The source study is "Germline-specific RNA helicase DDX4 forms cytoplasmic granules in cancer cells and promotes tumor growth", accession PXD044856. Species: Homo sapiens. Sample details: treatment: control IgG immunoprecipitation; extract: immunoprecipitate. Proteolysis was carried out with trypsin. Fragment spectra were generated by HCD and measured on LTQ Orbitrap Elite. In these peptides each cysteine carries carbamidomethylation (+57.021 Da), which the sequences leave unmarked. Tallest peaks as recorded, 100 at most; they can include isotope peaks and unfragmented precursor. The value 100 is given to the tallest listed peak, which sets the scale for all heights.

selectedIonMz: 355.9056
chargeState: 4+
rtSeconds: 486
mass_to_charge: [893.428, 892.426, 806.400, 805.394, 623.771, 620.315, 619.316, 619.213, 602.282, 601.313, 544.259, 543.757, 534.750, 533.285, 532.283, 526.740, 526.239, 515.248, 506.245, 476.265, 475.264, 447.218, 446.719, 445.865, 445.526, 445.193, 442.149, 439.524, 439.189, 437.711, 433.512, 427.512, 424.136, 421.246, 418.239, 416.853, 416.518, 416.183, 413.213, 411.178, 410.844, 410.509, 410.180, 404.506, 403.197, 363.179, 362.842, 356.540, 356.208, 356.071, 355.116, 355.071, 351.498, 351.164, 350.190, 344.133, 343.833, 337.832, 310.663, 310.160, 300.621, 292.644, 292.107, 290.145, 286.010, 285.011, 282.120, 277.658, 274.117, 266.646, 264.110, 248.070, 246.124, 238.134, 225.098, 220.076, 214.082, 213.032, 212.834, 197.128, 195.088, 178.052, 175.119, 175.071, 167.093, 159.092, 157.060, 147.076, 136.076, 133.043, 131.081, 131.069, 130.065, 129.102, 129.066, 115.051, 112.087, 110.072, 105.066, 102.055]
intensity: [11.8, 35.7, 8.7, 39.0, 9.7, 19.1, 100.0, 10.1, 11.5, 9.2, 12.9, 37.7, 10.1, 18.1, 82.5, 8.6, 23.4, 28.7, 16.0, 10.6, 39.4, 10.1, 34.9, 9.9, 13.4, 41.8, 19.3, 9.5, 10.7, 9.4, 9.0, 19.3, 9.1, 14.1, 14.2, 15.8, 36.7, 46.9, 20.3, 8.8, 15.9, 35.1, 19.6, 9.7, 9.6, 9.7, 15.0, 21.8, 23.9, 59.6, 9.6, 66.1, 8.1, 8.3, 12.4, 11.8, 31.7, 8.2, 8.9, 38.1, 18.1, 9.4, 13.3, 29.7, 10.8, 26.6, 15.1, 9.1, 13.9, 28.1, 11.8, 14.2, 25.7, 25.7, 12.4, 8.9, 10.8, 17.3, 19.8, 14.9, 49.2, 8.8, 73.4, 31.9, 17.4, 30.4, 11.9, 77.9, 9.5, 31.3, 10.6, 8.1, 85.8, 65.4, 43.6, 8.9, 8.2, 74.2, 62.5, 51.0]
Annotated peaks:
175.12 → y1+
290.15 → y2+
418.24 → y3+
475.26 → y4+
238.13 → y4++
159.09 → y4+++
532.28 → y5+
266.65 → y5++
619.32 → y6+
310.16 → y6++
805.39 → y7+
403.20 → y7++
892.43 → y8+
446.72 → y8++
515.25 → y9++
343.83 → y9+++
543.76 → y10++
362.84 → y10+++
623.77 → y11++
416.18 → y11+++
445.19 → y12+++
175.07 → b2+
602.28 → y6-NH3+
437.71 → y8-H2O++
506.25 → y9-H2O++
534.75 → y10-H2O++
157.06 → b2-H2O+
147.08 → a2+
115.05 → internal GG
167.09 → internal GH-CO
195.09 → internal GH
220.08 → internal SC-CO
225.10 → internal HS
246.12 → internal SW-CO
248.07 → internal SC
264.11 → internal GHS-H2O
274.12 → internal SW
282.12 → internal GHS
355.12 → internal CGH
411.18 → internal HSW
442.15 → internal SCGH
110.07 → H immonium
112.09 → R-NH3 immonium
133.04 → C(cam) immonium
310.66 → y6++ 13C
363.18 → y10+++ 13C
416.52 → y11+++ 13C
416.85 → y11+++ 13C2
445.53 → y12+++ 13C
445.87 → y12+++ 13C2
447.22 → y8++ 13C
476.27 → y4+ 13C
533.29 → y5+ 13C
544.26 → y10++ 13C
620.32 → y6+ 13C
806.40 → y7+ 13C
893.43 → y8+ 13C
Candidates: {"SSCGHSWSGGKDR": "secure"}
Modified residues: only the fixed ones
Chemical formula: C56H85N21O21S
Precursor mass error: -1.2 ppm
Protein: Filaggrin-2 (FLG2, Q5D862)
Position in protein: 184-196
Organism: Homo sapiens
Stretches of unproven order: none